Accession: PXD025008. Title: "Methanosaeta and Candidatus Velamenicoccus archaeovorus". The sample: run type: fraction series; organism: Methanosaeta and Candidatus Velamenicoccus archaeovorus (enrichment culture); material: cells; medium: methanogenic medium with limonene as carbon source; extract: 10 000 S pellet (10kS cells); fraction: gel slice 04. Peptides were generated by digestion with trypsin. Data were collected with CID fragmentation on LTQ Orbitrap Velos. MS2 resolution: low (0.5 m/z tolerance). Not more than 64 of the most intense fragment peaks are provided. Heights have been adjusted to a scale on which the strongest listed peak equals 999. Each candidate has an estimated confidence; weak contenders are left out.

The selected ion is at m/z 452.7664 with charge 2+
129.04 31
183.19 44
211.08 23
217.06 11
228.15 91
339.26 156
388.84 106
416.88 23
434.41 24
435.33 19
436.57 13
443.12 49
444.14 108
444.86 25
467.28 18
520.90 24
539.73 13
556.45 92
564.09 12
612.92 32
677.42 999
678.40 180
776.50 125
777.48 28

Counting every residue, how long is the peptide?
7 residues long.

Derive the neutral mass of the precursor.
Evaluating 2 × (m/z − 1.00728) gives 903.518 Da.

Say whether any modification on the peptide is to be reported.
No, none to report.

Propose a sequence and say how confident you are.
KVPIYER (firm, 98%)

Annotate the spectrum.
| m/z | ion |
|---|---|
| 211.08 | b2-NH3 |
| 228.15 | b2 |
| 339.26 | y5(2+) |
| 388.84 | y6(2+) |
| 444.14 | p-H2O(2+) |
| 467.28 | y3 |
| 677.42 | y5 |
| 678.40 | y5 iso1 |
| 776.50 | y6 |
| 777.48 | y6 iso1 |